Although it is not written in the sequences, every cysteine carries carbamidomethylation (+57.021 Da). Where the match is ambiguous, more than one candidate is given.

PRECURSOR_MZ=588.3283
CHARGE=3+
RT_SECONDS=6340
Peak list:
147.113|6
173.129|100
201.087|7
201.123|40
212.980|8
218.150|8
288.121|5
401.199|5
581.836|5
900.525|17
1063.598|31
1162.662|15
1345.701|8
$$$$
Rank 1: SLAESIVYGALRGVEAK
How sure: 90%
Modifications: none
Molecular formula: C78H131N21O25
Monoisotopic mass: 1761.9625 Da
Mass error: +0.3 ppm
Intensity explained: 94%
Cleavages seen: 7 of 16
Order not shown by the fragments: S1-L2, A3-E4, S5-I6, G9-E15
Assigned peaks:
y1: 147.113
a2: 173.129
internal AE: 201.087
b2: 201.123
y2: 218.150
internal AES: 288.121
b4: 401.199
y11^2+: 581.836
y9: 900.525
y10: 1063.598
y11: 1162.662

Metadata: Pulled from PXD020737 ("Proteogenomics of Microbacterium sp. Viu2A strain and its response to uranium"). The sample material stems from Microbacterium sp. Sample conditions: strain: Viu2A. The digest was prepared with trypsin. Instrument | Q Exactive HF.